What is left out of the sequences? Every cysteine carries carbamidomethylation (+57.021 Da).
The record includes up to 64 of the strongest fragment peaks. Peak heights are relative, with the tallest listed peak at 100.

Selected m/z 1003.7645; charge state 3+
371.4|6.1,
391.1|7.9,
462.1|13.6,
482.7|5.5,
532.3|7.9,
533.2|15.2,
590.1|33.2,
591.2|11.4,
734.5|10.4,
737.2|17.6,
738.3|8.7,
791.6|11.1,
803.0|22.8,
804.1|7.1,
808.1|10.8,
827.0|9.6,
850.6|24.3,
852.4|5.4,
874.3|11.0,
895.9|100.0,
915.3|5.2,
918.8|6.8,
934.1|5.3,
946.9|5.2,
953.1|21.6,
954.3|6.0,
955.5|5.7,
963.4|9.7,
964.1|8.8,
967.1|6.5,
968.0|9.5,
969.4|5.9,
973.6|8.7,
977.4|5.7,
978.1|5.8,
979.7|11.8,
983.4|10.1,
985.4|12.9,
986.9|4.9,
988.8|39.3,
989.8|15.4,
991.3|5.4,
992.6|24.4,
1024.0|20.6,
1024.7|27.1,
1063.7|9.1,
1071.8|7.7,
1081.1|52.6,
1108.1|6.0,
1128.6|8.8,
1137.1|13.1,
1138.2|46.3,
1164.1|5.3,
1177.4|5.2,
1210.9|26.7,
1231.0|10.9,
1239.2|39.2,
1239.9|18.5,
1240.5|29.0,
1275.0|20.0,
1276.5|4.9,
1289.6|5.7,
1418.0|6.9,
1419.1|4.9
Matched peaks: 1063.7 = y8 | 532.3 = y8^2+ | 734.5 = y11^2+ +CED | 803.0 = y12^2+ +H | 953.1 = y15^2+ +DGK | 988.8 = y16^2+ +A | 1137.1 = y19^2+ +LLA | 1210.9 = y20^2+ +F | 1239.2 = y21^2+ +G | 1275.0 = y22^2+ +A | 391.1 = b3 +(-nh3)-CSC | 462.1 = b4 +A | 533.2 = b5 +A | 590.1 = b6 +G | 737.2 = b7 +F | 963.4 = b9 +LL | 1418.0 = b25^2+ | 979.7 = y16-H2O^2+ | 591.2 = b6 isotope | 738.3 = b7 isotope
Candidate: (-nh3)-CSCAAGFLLAADGKHCEDVNECETRR (0.99)
Modified residues: ammonia loss on the N-terminus
Molecular formula: C120H189N39O44S4
Monoisotopic mass: 3008.2633 Da
Protein match: Fibulin-2 (Fbln2, P37889)
Position in protein: 963-988
Protein's organism: Mus musculus
Neutral mass: 3008.272 Da
Residues the ladder does not order: C1-C3, D12-K14, C16-D18, V19-R25

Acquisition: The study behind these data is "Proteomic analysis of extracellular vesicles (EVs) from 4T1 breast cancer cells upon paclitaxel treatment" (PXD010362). Species sampled: Mus musculus. Data were collected on LTQ Orbitrap Elite. Fragment masses are of low resolution, good to about 0.5 m/z.